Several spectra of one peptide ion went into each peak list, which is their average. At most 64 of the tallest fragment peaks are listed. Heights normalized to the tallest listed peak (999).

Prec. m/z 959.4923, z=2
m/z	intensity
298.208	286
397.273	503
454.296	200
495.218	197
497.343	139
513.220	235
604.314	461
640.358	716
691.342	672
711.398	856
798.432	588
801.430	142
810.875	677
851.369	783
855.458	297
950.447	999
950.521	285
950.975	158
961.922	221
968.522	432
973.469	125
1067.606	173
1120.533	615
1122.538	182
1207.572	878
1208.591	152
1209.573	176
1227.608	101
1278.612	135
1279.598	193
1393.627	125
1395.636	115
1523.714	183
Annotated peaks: 604.31 -> y5, 691.34 -> y6 +S, 851.37 -> y7 +C[Carbamidomethyl], 950.45 -> y8 +V, 1120.53 -> y10 +GL, 1207.57 -> y11 +S, 1278.61 -> y12 +A, 1393.63 -> y13 +D, 810.88 -> y16^2+ +VGA, 298.21 -> b3 +LAI, 397.27 -> b4 +V, 454.30 -> b5 +G, 640.36 -> b7 +AD, 711.40 -> b8 +A, 798.43 -> b9 +S, 855.46 -> b10 +G, 968.52 -> b11 +L, 1067.61 -> b12 +V, 1227.61 -> b13 +C[Carbamidomethyl], 950.52 -> b11-18, 950.98 -> p-17^2+, 1208.59 -> y11 iso1, 1279.60 -> y12 iso1
Matches:
1. LAIVGADASGLVC[Carbamidomethyl]SPTQMK (99%)
Formula: C81H140N22O27S2
Calculated monoisotopic mass: 1916.9700 Da
Matched intensity: 86%
Bonds covered: 12 of 18

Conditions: The sample is from Zea mays. The spectra were recorded with CID fragmentation.